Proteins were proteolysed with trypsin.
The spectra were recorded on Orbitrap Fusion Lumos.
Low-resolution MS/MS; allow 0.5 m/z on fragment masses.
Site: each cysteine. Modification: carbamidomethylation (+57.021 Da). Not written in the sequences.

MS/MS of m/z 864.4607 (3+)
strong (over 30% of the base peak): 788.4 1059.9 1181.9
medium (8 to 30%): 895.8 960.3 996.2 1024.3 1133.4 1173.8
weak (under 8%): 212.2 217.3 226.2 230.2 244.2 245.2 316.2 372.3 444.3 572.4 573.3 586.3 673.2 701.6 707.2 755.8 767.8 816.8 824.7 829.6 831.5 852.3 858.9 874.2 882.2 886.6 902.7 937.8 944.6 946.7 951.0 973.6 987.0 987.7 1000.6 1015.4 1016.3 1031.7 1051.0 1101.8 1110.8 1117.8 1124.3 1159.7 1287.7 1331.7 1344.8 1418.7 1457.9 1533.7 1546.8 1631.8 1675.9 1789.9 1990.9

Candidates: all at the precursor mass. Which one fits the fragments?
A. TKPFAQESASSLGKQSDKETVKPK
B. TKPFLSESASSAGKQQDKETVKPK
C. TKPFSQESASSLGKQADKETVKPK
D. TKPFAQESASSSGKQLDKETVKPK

A - TKPFAQESASSLGKQSDKETVKPK. For the b and y ions, the match counts are 26 for A, 13 for B, 16 for C and 23 for D.

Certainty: 0.99
Annotated peaks: 244.2: y2 +PK | 372.3: y3 +K | 572.4: y5 +TV | 829.6: y7 +KE | 1031.7: y9 +SD | 1159.7: y10 +Q | 1344.8: y12 +GK | 673.2: y12(2+) | 1457.9: y13 +L | 1631.8: y15 +SS | 816.8: y15(2+) | 852.3: y16(2+) +A | 1789.9: y17 +S | 895.8: y17(2+) | 960.3: y18(2+) +E | 1024.3: y19(2+) +Q | 1059.9: y20(2+) +A | 1133.4: y21(2+) +F | 1181.9: y22(2+) +P | 788.4: y22(3+) | 230.2: b2 +TK | 1110.8: b21(2+) | 212.2: b2-18 | 1101.8: b21-18(2+)